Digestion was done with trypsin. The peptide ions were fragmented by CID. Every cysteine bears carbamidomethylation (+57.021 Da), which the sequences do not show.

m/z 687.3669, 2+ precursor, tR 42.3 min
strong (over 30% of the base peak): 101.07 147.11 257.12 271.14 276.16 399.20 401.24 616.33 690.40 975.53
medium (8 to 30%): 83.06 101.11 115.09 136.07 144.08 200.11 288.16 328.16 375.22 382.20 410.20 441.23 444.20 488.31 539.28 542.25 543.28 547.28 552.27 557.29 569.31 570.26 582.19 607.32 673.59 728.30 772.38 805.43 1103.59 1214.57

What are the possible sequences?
{"AAQQGLDTTLVEK": 0.99}

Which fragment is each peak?
101.07 → immonium Q
975.53 → y9
616.33 → y11++
271.14 → b3
276.16 → y2
399.20 → b4
257.12 → QQ internal
690.40 → y6
147.11 → y1
375.22 → y3
607.32 → y11-H2O++
1103.59 → y10
101.11 → immonium K
328.16 → AQQ internal
805.43 → y7
488.31 → y4
115.09 → a2
552.27 → b6-NH3